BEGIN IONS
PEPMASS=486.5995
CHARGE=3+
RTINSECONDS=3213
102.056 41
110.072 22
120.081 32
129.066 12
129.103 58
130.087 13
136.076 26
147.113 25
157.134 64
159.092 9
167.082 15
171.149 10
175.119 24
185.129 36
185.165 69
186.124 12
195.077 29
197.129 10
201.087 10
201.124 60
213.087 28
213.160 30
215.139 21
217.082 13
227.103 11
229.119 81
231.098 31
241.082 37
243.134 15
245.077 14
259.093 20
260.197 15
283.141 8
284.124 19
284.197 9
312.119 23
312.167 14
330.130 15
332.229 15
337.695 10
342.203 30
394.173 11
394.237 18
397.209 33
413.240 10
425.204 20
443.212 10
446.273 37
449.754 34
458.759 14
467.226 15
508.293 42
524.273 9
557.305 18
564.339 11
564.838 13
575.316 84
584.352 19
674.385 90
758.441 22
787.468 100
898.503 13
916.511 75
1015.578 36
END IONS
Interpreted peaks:
102.06 → a1+
129.10 → y1-H2O+
130.09 → y1-NH3+
147.11 → y1+
157.13 → int AI-CO
185.13 → int AI
185.17 → int IV-CO
186.12 → int GK
201.09 → int EA
201.12 → int VE-CO
213.16 → int IV
215.14 → int EL-CO
229.12 → int VE
231.10 → a2+
241.08 → b2-H2O+
243.13 → int EL
259.09 → b2+
284.20 → int AIV
312.12 → b3-H2O+
330.13 → b3+
332.23 → y3+
337.70 → y6++
342.20 → int IVE
394.24 → y7++
413.24 → int EAIV
425.20 → b4-H2O+
443.21 → b4+
446.27 → y4+
449.75 → y8-H2O++
458.76 → y8++
508.29 → y9++
524.27 → b5-H2O+
557.31 → y5-H2O+
564.84 → y10++
575.32 → y5+
674.39 → y6+
787.47 → y7+
898.50 → y8-H2O+
916.51 → y8+
1015.58 → y9+
Candidate: EEAIVELVENGKK
Conf.: 99%
Modified residues: none
Formula: C63H108N16O23
Backbone bonds with an ion: 10 of 12
Protein's organism: Homo sapiens
Observed mass: 1456.777 Da
Residues the ladder does not order: G11-K12

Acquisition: This one is from Homo sapiens. Sample details: material: kidney tissue; method: LC-MS/MS, Q Exactive HF. For these spectra the fragmentation method was HCD.